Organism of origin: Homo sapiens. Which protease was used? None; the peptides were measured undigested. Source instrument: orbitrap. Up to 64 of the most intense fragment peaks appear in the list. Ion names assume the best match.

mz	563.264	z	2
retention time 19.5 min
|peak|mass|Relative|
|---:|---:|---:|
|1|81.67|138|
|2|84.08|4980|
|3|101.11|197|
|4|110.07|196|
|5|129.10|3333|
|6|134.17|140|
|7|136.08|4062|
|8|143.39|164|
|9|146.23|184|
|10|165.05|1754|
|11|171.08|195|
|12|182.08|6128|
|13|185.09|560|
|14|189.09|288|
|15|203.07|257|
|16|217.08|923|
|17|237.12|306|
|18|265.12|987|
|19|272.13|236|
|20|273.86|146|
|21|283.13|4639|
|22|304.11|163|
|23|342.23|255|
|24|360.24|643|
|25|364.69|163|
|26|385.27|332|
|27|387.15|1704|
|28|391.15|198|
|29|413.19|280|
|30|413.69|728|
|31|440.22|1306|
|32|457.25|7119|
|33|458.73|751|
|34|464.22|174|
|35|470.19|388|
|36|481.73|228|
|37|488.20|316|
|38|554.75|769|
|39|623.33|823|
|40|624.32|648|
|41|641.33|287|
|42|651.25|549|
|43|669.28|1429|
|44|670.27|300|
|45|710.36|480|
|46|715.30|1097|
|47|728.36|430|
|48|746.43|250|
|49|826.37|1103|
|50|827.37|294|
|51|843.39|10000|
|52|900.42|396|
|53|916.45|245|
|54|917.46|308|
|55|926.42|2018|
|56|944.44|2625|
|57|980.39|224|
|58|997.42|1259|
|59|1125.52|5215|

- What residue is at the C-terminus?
  Y = tyrosine.

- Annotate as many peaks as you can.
  Imm-K-17	84.08
a1	101.11
Imm-Y	136.08
y1	182.08
int(PS)	185.09
int(DT-28)	189.09
int(SD)	203.07
int(DT)	217.08
y2-18	265.12
int(PSS)	272.13
y2	283.13
b3	342.23
b7(2+)	364.69
int(DPSS)	387.15
int(SSDT)	391.15
b8-18(2+)	413.19
b8-17(2+)	413.69
b4-17	440.22
b4	457.25
b9-17(2+)	464.22
int(PSSDT)	488.20
prec-17(2+)	554.75
b6-18	623.33
b6-17	624.32
b6	641.33
y6-18	651.25
y6	669.28
b7-18	710.36
b7	728.36
b8-17	826.37
b8	843.39
a9	916.45
b9-18	926.42
b9	944.44
y9-17	980.39
y9	997.42
prec	1125.52

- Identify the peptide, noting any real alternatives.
  KGRDPSSDTY
Conf.: confident, 99%

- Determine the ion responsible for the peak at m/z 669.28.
  That peak, m/z 669.28, is y6: the last 6 residues (PSSDTY), charge 1+.

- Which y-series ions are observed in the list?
  y1, y2, y6 and y9.

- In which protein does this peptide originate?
  SUMO-activating enzyme subunit 1 (SAE1, Q9UBE0), residues 253 to 262.